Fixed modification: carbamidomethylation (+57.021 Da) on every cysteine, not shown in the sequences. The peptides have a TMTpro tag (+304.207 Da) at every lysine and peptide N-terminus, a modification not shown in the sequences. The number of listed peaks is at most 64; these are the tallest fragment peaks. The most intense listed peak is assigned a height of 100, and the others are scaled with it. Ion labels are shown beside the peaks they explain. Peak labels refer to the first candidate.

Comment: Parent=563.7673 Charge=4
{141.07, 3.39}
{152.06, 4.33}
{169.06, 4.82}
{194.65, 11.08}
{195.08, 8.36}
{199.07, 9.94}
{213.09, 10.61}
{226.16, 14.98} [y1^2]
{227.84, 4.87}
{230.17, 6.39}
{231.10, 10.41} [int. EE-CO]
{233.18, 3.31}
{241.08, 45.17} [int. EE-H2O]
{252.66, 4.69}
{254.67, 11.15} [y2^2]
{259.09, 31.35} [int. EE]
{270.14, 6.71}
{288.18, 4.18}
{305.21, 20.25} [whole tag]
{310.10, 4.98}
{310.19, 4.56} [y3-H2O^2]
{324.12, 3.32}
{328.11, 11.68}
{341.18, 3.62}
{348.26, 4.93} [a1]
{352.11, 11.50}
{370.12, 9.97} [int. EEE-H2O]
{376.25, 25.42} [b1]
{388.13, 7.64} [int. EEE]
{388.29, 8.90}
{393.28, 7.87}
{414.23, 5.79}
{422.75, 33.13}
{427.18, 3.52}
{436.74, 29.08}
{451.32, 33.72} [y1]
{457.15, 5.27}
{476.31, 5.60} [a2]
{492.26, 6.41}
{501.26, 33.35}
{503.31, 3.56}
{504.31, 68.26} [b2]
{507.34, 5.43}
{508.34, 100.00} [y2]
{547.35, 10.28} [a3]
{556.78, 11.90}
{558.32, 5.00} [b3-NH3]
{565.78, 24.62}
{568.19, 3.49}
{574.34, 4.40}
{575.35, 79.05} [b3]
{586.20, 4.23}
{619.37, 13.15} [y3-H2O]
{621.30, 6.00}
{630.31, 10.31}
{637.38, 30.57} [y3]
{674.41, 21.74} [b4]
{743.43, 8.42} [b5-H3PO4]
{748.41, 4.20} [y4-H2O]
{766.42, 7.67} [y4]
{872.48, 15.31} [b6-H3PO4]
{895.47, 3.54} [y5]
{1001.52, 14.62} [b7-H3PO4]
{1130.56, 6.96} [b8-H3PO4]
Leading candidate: AQAVS(ph)EEEEEEEGK (99%)
Modified residues: phosphorylation on S5; Precursor mass error: +0.5 ppm; Order taken from the database: S5-E9

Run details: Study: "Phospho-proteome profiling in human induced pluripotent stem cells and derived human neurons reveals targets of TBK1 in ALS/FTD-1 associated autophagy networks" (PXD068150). Sample organism: Homo sapiens. The study identifies TBK1 phosphorylation targets linked to ALS/FTD by comparing isogenic induced pluripotent stem cell lines with different TBK1 genotypes, both as proliferating stem cells and as induced excitatory neurons. Samples were multiplexed with TMTpro 18-plex labels and analysed by phosphoproteomics normalised to protein abundance. The sample: method: TMTpro 18-plex, Orbitrap HCD MS2. The peptides come from proteins digested with trypsin. Acquired with HCD fragmentation.